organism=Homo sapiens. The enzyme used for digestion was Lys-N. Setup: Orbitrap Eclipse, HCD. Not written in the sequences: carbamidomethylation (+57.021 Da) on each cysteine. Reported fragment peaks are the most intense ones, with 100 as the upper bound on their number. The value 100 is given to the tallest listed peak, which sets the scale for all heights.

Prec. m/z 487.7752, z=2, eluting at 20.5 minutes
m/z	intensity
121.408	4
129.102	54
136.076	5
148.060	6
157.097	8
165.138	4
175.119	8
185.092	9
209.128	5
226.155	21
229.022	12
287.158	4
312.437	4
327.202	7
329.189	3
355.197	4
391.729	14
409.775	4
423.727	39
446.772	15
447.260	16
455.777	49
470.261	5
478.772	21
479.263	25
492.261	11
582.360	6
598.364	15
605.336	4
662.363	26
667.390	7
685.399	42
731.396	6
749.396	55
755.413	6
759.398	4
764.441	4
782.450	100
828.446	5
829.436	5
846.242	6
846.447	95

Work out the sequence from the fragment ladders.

Precursor m/z 487.7752 at 2+ works out to 973.536 Da neutral mass.

y ions read from the C-terminal end; the starting point is water plus a proton (19.018):
y1 175.119: +156.101 = R
y 492.261: +317.142 = a gap, not read here
y 605.336: +113.075 = L/I
y 662.363: +57.027 = G
y 749.396: +87.033 = S
y 846.447: +97.051 = P
Between the last y ion and the whole peptide (MH+): 128.10 = K

Stepping through the b ions from the N-terminus, beginning from a proton (1.007):
b2 226.155: +225.148 = possibly K + P (order not shown)
b 582.360: +356.205 = a gap, not read here
Beyond the last b ion, up to the whole peptide (MH+, less water): 374.17 = a gap, not read here

b 582.360 plus y 492.261 differs from the neutral mass plus two protons by 99.07 = V
b 582.360 plus y 175.119 differs from the neutral mass plus two protons by 218.07 = possibly A + M(+15.99), or M + S (order not shown)

The steps fix KPSGLV(218.07 Da)R, where a mass stands for residues that they leave open. L = Leu or Ile.

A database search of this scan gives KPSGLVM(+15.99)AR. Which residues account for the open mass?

The gap of 218.07 is M(+15.99)A, calculated 218.073.
Total: 973.538 Da calculated, 973.536 Da from the precursor.

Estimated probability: 99%
Annotation:
- 157.097: int. PS-CO
- 175.119: y1
- 185.092: int. PS
- 209.128: b2-NH3
- 226.155: b2
- 355.197: int. PSGL
- 391.729: y8-CH4SO++
- 423.727: y8++
- 455.777: precursor-CH4SO++
- 478.772: precursor-H2O++
- 479.263: precursor-NH3++
- 492.261: y4
- 582.360: b6
- 598.364: y6-CH4SO
- 605.336: y5
- 662.363: y6
- 685.399: y7-CH4SO
- 749.396: y7
- 782.450: y8-CH4SO
- 828.446: y8-H2O
- 846.447: y8